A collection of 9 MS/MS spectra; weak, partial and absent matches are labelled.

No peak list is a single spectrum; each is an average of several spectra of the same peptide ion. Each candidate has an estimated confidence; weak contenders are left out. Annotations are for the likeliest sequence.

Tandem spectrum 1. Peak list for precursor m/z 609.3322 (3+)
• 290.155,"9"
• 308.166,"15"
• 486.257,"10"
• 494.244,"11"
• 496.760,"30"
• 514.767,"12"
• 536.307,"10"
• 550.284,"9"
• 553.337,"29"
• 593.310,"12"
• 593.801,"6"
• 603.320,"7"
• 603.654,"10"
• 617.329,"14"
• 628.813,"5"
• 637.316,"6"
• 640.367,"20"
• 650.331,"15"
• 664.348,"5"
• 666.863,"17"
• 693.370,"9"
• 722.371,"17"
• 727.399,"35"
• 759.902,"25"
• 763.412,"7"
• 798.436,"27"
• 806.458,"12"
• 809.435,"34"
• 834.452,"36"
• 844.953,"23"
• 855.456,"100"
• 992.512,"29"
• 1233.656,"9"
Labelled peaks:
553.337: y5
640.367: y6
727.399: y7
798.436: y8
855.456: y9
992.512: y10
496.760: y10^2
1233.656: y13
617.329: y13^2
666.863: y14^2
759.902: y15^2
809.435: y16^2
844.953: y17^2
308.166: b3
494.244: b4
593.310: b5
650.331: b6
834.452: b8
486.257: b9^2
514.767: b10^2
550.284: b11^2
593.801: b12^2
637.316: b13^2
536.307: y5-NH3
290.155: b3-H2O
806.458: a8
603.320: parent-H2O^3
603.654: parent-H2O^3+i
Proposed peptide: HAVWVGALHGASSPPLAR (prob. 0.99)
Intensity explained: 93%; Bond coverage: 12 of 17

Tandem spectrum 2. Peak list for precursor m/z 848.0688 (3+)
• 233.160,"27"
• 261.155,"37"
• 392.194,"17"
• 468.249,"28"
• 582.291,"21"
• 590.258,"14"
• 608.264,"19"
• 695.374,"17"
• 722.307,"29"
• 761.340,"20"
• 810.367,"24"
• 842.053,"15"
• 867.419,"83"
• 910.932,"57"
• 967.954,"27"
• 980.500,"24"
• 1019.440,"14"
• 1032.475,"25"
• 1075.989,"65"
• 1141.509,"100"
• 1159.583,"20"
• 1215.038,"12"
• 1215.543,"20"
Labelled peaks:
468.249: y4
582.291: y5
695.374: y6
867.419: y8
980.500: y9
910.932: y16^2
967.954: y17^2
1032.475: y18^2
1075.989: y19^2
1141.509: y20^2
761.340: y20^3
1215.038: y21^2
810.367: y21^3
261.155: b2
392.194: b3
608.264: b5
722.307: b6
1019.440: b9
590.258: b5-H2O
233.160: a2
842.053: parent-H2O^3
1215.543: y21^2+i
Proposed peptide: LFMSENPAELEDWLGDLNPHSK (prob. 0.99)
Intensity explained: 97%; Bond coverage: 12 of 21

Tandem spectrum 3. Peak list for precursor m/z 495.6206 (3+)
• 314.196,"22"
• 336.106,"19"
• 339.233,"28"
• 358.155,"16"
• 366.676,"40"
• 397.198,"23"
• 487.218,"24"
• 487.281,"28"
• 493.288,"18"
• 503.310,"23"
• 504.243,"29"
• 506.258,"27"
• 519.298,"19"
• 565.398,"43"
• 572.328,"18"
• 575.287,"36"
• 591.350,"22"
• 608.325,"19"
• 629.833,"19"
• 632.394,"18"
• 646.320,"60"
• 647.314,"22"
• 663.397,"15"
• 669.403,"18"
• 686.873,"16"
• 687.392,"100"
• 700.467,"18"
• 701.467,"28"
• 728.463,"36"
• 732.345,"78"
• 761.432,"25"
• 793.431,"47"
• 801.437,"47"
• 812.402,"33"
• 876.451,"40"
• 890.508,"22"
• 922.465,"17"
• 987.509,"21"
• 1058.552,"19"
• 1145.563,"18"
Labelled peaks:
503.310: y4
687.392: y6
801.437: y7
987.509: y8
1058.552: y9
629.833: y11^2
572.328: y5-H2O
Proposed peptide: IILSAWNPSDLKK (prob. 0.99)
Intensity explained: 21%; Bond coverage: 6 of 12; Taxon: Zea mays

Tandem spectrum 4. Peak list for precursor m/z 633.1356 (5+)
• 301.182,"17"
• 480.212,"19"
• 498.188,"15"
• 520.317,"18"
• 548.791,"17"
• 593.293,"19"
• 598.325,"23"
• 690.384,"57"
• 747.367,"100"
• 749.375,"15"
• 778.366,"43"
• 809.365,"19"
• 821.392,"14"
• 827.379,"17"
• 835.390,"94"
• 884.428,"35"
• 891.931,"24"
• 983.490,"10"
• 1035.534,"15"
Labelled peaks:
301.182: y3
747.367: y7
884.428: y8
983.490: y9
548.791: y10^2
598.325: y11^2
690.384: y13^2
480.212: b4
593.293: b5
809.365: b7
1035.534: b9
778.366: b14^2
835.390: b15^2
891.931: b16^2
498.188: PDGNN internal
Proposed peptide: HNIDITDILHPDGNNLLAVLVHPPDHPGK (prob. 0.90)
Intensity explained: 89%; Bond coverage: 13 of 28

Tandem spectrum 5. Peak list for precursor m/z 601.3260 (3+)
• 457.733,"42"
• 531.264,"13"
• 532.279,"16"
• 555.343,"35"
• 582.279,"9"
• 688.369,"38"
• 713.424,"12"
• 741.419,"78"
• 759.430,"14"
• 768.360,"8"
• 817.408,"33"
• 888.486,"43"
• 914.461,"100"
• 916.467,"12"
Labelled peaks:
532.279: y4
688.369: y6
817.408: y7
914.461: y8
457.733: y8^2
531.264: y9^2
555.343: b5
741.419: b6
888.486: b7
713.424: a6
582.279: PEGVAQ internal
Proposed peptide: KEIALWFPEGVAQWK (prob. 0.90)
Intensity explained: 92%; Bond coverage: 6 of 14

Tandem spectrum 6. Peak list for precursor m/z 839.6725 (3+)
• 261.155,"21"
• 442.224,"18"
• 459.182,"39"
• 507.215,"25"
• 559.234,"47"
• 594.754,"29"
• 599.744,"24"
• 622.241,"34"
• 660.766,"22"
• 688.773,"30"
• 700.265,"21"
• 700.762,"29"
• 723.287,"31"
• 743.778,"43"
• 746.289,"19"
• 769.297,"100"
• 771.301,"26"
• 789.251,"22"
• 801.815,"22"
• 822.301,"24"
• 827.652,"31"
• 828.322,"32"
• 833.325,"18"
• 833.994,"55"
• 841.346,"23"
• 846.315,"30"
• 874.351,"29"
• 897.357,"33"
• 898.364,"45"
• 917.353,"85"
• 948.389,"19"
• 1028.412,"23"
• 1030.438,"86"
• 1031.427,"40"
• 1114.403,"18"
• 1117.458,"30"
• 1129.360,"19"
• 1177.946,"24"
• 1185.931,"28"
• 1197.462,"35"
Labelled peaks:
261.155: y2
507.215: y4
622.241: y5
769.297: y6
897.357: y7
700.762: y12^2
442.224: b4
846.315: b7
917.353: b8
459.182: b8^2
1030.438: b9
1117.458: b10
559.234: b10^2
688.773: b13^2
746.289: b14^2
1185.931: b21^2
700.265: b6-NH3
828.322: b7-H2O
801.815: b15-H2O^2
833.994: parent-NH3^3
1031.427: b9+i
Proposed peptide: KPSEDC(+57.02)EALSSDGN(+0.98)EQFDDMNK (prob. 0.75); KPSEDC(+57.02)EALSSDGNEQ(+0.98)FDDMNK (prob. 0.20)

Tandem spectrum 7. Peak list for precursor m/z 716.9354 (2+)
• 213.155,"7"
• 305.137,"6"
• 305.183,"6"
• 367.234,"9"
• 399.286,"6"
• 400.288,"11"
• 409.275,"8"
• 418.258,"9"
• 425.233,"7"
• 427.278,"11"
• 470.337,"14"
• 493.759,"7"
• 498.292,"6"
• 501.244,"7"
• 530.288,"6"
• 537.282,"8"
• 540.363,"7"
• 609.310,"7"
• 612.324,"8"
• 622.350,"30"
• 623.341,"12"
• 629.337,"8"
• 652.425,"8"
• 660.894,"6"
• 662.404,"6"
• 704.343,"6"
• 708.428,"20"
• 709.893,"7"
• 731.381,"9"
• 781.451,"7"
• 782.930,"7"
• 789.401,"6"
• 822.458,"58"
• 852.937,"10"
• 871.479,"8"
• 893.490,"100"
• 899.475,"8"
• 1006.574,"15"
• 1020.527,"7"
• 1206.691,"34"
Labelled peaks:
418.258: y3
622.350: y5
822.458: y7
893.490: y8
1006.574: y9
1206.691: y11
427.278: b4
540.363: b5
409.275: b4-H2O
708.428: parent-NH3^2
Proposed peptide: IISLIASLFGSRR (prob. 0.99)
Intensity explained: 56%; Bond coverage: 6 of 12

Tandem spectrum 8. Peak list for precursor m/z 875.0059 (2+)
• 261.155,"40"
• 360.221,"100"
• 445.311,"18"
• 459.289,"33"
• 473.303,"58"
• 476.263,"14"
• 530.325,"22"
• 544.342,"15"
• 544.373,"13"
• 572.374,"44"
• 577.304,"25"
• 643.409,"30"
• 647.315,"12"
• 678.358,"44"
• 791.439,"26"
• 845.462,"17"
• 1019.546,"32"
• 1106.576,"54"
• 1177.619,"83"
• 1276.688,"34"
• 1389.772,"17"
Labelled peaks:
476.263: y4
577.304: y5
678.358: y6
791.439: y7
1019.546: y9
1106.576: y10
1177.619: y11
1276.688: y12
1389.772: y13
261.155: b2
360.221: b3
473.303: b4
572.374: b5
643.409: b6
845.462: b8
445.311: a4
544.373: a5
459.289: FVIV internal
Proposed peptide: LFVIVASDLITTLESK (prob. 0.99)
Intensity explained: 93%; Bond coverage: 11 of 15

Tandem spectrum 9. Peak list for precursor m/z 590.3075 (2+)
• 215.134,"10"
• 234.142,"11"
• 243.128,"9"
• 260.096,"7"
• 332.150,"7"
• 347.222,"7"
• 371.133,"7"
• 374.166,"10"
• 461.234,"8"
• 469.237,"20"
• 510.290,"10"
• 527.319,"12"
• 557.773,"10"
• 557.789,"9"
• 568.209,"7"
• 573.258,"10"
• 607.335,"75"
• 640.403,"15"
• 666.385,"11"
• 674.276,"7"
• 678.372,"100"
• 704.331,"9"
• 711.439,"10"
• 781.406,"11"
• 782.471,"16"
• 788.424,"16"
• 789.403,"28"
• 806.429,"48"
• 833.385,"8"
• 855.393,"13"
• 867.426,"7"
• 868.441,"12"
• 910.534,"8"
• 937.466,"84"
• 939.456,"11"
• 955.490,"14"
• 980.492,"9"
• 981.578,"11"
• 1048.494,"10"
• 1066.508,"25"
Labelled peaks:
234.142: y2
347.222: y3
510.290: y4
607.335: y5
678.372: y6
806.429: y7
937.466: y8
469.237: y8^2
1066.508: y9
243.128: b2
374.166: b3
573.258: b5
833.385: b7
788.424: y7-H2O
789.403: y7-NH3
1048.494: y9-H2O
215.134: a2
332.150: APY internal
461.234: PYIS internal
Proposed peptide: LEMQAPYISK (prob. 0.99)
Intensity explained: 70%; Bond coverage: 8 of 9

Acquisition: Sample: Zea mays. MS/MS fragmentation: CID.